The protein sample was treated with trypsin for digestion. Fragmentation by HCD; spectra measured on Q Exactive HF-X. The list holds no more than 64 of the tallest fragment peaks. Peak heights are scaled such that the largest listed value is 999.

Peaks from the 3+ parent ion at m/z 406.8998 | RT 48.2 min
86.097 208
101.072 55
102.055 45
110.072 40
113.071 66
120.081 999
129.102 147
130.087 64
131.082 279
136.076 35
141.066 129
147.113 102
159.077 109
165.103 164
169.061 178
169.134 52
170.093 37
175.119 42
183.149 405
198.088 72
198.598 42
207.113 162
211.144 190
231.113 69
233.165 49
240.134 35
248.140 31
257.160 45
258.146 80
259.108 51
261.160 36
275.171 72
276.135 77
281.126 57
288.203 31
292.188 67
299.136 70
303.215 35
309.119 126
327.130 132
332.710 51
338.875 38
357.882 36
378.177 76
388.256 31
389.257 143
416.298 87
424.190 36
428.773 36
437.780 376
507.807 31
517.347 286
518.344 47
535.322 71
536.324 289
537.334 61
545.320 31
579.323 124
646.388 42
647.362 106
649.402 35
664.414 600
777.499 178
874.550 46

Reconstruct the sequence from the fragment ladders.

With m/z 406.8998 and charge 3+, the precursor has a neutral mass of 1217.678 Da.

Stepping through the y ions from the C-terminus, beginning from water plus a proton (19.018):
y1 147.113: +128.095 = K
y2 303.215: +156.102 = R
y3 416.298: +113.083 = L/I
y4 517.347: +101.049 = T
y5 664.414: +147.067 = F
y6 777.499: +113.085 = L/I
y7 874.550: +97.051 = P
End of the y ladder to MH+: 344.13 = a gap that this step does not resolve

The steps fix (344.13 Da)PLFTLRK, where a mass stands for residues that they leave open. Each L may be isoleucine.

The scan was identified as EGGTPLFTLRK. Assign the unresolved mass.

Gap 344.13 -> EGGT (344.133)
Its calculated mass is 1217.677 Da, and the precursor gives 1217.678.

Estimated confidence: 0.99
Identified fragments: 147.11 (y1) | 303.22 (y2) | 416.30 (y3) | 517.35 (y4) | 664.41 (y5) | 332.71 (y5++) | 777.50 (y6) | 389.26 (y6++) | 874.55 (y7) | 437.78 (y7++) | 545.32 (y10++) | 129.10 (y1-H2O) | 130.09 (y1-NH3) | 428.77 (y7-H2O++) | 507.81 (y9-H2O++) | 536.32 (y10-H2O++) | 169.06 (b2-H2O) | 327.13 (b4-H2O) | 102.06 (a1) | 159.08 (a2) | 183.15 (int(PL-CO)) | 211.14 (int(PL)) | 233.17 (int(LF-CO)) | 261.16 (int(LF)) | 86.10 (L/I immonium) | 120.08 (F immonium)